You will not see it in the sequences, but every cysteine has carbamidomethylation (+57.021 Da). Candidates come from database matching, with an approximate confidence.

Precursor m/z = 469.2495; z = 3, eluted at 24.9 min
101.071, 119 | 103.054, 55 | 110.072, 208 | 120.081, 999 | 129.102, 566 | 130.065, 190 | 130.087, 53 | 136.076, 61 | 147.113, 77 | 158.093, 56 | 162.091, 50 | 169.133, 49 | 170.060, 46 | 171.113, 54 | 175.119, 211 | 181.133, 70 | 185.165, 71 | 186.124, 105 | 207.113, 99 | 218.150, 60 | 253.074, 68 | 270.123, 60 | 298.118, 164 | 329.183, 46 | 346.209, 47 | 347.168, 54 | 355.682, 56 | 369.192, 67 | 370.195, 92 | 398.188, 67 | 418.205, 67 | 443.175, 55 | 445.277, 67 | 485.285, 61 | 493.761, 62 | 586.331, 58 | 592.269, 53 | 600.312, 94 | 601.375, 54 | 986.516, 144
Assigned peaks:
* 147.113 = y1 +K
* 218.150 = y2 +A
* 346.209 = y3 +Q
* 445.277 = y4 +V
* 986.516 = y9
* 493.761 = y9²⁺
* 129.102 = y1-H2O
* 130.087 = y1-NH3
* 329.183 = y3-NH3
* 600.312 = b6-H2O
* 207.113 = a2
* 443.175 = int. PTED
* 101.071 = imm. Q
* 120.081 = imm. F
Ranking:
- FSGKPTEDVVQAK (very high, 99%)
Modified residues: none | Explained intensity: 54% | Backbone bonds with an ion: 5 of 12 | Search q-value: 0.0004 | Observed mass: 1404.727 Da | Residues the ladder does not order: F1-K4, P5-V9

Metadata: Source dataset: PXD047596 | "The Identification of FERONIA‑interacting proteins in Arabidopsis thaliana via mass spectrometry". The sample was sourced from Arabidopsis thaliana. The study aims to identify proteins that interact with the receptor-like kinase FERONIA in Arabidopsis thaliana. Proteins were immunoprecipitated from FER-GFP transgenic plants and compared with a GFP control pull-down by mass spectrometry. Proteolysis: trypsin. How were the spectra acquired? On Q Exactive HF-X, using HCD.